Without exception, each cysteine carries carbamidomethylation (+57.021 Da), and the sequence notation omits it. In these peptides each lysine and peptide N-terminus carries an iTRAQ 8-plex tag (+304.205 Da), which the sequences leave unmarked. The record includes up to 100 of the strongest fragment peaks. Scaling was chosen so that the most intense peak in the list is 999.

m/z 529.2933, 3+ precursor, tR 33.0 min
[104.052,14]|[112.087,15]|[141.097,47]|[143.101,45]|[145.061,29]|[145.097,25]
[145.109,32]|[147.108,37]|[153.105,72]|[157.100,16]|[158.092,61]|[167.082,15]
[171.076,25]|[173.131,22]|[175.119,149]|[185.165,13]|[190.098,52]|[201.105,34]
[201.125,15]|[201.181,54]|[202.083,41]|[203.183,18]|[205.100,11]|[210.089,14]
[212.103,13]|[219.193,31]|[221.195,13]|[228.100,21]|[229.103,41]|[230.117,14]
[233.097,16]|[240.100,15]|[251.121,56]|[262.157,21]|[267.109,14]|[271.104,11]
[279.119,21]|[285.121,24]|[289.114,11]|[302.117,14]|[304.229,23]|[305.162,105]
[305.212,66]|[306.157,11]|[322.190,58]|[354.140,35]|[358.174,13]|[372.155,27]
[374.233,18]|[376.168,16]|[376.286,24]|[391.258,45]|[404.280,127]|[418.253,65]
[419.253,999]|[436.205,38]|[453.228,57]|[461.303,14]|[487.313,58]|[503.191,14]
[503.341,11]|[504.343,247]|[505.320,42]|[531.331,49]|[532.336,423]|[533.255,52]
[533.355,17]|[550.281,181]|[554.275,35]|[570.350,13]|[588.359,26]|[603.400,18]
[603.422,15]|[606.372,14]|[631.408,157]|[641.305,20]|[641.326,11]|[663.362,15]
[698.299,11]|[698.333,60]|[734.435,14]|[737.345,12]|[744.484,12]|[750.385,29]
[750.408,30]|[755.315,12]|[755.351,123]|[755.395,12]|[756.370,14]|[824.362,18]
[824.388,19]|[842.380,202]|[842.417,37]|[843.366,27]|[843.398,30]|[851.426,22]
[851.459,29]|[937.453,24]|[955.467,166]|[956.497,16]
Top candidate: NIVLSGGSTMFR - 99%
Modified residues: only the fixed ones
Molecular formula: C62[13C]7H116N19[15N]O20S
Monoisotopic mass: 1584.8601 Da
Share of listed intensity explained: 62%
Bond coverage: 11 of 11
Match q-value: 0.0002
Protein: Actin related protein 3 (ACTR3, A0ABI7YX96)
Location: 488-499
Organism: Felis catus
Neutral mass: 1584.858 Da
Assigned peaks: 175.119 [y1+ +R]; 322.190 [y2+ +F]; 453.228 [y3+ +M]; 554.275 [y4+ +T]; 641.305 [y5+ +S]; 698.333 [y6+ +G]; 755.351 [y7+ +G]; 842.380 [y8+ +S]; 955.467 [y9+ +L]; 419.253 [b1+ +N]; 532.336 [b2+ +I]; 631.408 [b3+ +V]; 744.484 [b4+ +L]; 158.092 [y1-NH3+]; 305.162 [y2-NH3+]; 436.205 [y3-NH3+]; 737.345 [y7-H2O+]; 824.362 [y8-H2O+]; 937.453 [y9-H2O+]; 391.258 [a1+]; 504.343 [a2+]; 603.422 [a3+]; 145.061 [internal SG]; 201.125 [internal LS]; 202.083 [internal SGG]; 205.100 [internal TM-CO]; 233.097 [internal TM]; 289.114 [internal SGGS]; 104.052 [imm(M)]; 112.087 [imm(R-NH3)]; 305.212 [intact tag]

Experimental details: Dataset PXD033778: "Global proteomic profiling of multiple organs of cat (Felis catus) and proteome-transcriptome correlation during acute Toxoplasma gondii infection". This sample is of Felis catus origin. Experimental condition: time: 7 days post-infection. The peptides result from digestion with trypsin. Data acquired on TripleTOF 5600.